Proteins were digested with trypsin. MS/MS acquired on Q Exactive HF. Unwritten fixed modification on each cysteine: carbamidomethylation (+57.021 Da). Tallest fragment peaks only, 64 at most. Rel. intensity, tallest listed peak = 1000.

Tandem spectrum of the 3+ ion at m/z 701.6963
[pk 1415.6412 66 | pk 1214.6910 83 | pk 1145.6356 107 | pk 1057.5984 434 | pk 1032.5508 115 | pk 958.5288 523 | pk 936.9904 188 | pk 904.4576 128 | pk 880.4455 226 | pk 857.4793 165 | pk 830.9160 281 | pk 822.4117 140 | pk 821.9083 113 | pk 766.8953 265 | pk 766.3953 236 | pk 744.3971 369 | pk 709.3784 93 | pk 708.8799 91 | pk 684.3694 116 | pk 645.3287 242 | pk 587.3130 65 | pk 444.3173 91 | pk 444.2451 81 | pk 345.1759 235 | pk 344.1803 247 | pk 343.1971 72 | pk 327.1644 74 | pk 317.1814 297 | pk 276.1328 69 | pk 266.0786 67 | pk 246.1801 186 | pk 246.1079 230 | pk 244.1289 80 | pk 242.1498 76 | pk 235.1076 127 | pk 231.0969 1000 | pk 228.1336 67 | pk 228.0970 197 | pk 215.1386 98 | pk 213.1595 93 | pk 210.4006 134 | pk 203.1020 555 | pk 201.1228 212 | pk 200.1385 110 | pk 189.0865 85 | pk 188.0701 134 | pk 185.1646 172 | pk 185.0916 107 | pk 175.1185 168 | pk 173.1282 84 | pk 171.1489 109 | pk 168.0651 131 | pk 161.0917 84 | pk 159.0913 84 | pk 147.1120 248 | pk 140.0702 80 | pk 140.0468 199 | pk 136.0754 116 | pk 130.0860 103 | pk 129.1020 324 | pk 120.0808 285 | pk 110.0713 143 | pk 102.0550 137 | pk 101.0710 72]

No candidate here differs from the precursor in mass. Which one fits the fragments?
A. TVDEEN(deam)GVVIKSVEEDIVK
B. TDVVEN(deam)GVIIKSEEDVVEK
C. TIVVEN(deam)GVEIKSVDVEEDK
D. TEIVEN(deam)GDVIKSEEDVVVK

The peptide is TEIVEN(deam)GDVIKSEEDVVVK (D). Totals of matched b and y ions: 3 for A, 1 for B, 2 for C and 14 for D.

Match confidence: probable
Explained peaks: 231.0969 [b_2]; 203.1020 [a_2]; 129.1020 [y_1-H2O]; 830.9160 [y_15^2+]; 766.8953 [y_14^2+ isotope]; 147.1120 [y_1]; 344.1803 [b_3]; 766.3953 [y_14^2+]; 345.1759 [internal-KSE]; 880.4455 [y_16^2+]; 936.9904 [y_17^2+]; 246.1801 [y_2]; 822.4117 [y_15-H2O^2+ isotope]; 102.0550 [imm(E)]; 904.4576 [y_8]; 1032.5508 [y_9]; 821.9083 [y_15-H2O^2+]; 1145.6356 [y_10]; 130.0860 [y_1-NH3]; 709.3784 [y_13^2+ isotope]; 444.3173 [y_4]; 708.8799 [y_13^2+]; 173.1282 [y_3^2+]; 327.1644 [internal-KSE-H2O]